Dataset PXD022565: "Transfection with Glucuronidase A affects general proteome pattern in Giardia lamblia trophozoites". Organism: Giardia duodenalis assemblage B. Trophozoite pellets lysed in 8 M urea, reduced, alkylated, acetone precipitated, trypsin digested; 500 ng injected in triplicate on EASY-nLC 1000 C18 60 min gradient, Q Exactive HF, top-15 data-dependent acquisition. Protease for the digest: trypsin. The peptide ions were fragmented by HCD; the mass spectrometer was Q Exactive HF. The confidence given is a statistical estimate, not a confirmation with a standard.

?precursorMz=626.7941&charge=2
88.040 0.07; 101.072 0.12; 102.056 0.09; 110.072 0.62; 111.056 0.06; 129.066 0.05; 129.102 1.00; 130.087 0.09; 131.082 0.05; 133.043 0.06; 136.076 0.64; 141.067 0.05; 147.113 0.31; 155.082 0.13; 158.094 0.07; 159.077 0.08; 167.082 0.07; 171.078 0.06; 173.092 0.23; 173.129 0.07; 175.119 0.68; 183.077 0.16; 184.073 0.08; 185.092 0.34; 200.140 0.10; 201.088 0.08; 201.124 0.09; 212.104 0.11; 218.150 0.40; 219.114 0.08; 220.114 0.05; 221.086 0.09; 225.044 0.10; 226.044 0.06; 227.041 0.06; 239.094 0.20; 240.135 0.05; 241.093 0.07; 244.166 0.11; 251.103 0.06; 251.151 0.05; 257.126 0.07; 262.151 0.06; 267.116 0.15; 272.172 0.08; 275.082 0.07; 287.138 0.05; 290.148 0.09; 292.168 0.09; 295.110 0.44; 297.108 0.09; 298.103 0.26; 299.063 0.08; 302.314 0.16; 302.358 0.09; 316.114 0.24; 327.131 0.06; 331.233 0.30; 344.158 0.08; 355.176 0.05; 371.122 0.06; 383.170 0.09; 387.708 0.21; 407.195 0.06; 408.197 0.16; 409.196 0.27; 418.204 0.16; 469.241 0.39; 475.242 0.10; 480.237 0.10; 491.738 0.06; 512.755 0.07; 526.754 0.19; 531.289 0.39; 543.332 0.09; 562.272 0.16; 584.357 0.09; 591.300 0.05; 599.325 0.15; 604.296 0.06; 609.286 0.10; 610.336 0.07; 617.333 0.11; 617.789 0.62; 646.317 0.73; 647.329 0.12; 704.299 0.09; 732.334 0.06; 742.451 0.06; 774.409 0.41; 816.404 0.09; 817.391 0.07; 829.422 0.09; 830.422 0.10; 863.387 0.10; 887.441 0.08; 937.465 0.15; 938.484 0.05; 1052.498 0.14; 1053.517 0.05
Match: EADYKDLQDR
How sure: very high, 99%
Modifications: none
Error: +0.4 ppm
Backbone bonds with an ion: 9 of 9
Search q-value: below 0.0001
Precursor neutral mass: 1251.574 Da
Assigned peaks: y5 at 646.317, y1 at 175.119, Y immonium at 136.076, precursor-H2O²⁺ at 617.789, y6 at 774.409, y7²⁺ at 469.241, y4 at 531.289, b3-H2O at 298.103, b3 at 316.114, a2 at 173.092, y6²⁺ at 387.708, y8²⁺ at 526.754, y3 at 418.204, y9²⁺ at 562.272, b2-H2O at 183.077, y7 at 937.465, y8 at 1052.498, Q immonium at 101.072, int YK at 292.168, y2 at 290.148, a1 at 102.056, b2 at 201.088, y1-NH3 at 158.094, D immonium at 88.040, int DYK at 407.195